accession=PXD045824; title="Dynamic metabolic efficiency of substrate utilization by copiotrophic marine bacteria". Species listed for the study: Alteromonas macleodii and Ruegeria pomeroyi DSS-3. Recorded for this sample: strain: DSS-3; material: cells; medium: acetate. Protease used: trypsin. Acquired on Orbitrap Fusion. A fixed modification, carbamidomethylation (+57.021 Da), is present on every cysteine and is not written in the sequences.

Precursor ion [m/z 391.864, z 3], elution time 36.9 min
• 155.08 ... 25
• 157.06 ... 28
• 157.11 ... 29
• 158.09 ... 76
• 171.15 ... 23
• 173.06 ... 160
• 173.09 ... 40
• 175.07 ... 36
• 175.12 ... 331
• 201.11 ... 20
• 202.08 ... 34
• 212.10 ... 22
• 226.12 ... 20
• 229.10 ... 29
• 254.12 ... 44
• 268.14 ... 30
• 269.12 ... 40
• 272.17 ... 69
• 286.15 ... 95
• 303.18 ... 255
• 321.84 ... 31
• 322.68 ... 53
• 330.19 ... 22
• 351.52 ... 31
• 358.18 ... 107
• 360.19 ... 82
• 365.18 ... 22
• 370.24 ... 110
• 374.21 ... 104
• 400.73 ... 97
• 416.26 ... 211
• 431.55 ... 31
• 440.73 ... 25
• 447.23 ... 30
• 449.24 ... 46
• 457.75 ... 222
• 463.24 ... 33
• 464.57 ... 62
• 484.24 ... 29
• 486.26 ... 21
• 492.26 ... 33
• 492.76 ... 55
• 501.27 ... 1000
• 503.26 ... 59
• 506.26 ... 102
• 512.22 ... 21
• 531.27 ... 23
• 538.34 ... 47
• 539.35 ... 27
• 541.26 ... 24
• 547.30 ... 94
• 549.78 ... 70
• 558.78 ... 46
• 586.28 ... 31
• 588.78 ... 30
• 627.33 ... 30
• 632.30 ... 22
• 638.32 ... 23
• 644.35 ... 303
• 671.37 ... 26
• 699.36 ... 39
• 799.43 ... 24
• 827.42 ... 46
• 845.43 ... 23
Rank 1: GDSNRPMLQR
Confidence: high
Calculated monoisotopic mass: 1172.5720 Da
Share of listed intensity explained: 69%
Bonds covered: 9 of 9
Source protein: Threonine--tRNA ligase (thrS, Q5LTX8)
Organism: Ruegeria pomeroyi
Precursor neutral mass: 1172.570 Da
Residues whose order the peaks leave open: none
Identified fragments: y1-18 at 157.11, y1-17 at 158.09, b2 at 173.06, y1 at 175.12, int. PM-28 at 201.11, int. SN at 202.08, int. PM at 229.10, y2-17 at 286.15, y2 at 303.18, y5^2+ at 322.68, int. SNR at 358.18, y6^2+ at 400.73, y3 at 416.26, y7-17^2+ at 449.24, y7^2+ at 457.75, y8-18^2+ at 492.26, y8-17^2+ at 492.76, y8^2+ at 501.27, b5-18 at 512.22, y4 at 547.30, y9-18^2+ at 549.78, y9^2+ at 558.78, y5-17 at 627.33, y5 at 644.35
Likely also present: KLGAPAEEAGAR [z=3] - b4 at 370.24, y4 at 374.21, y5 at 503.26, b6 at 538.34, y6 at 632.30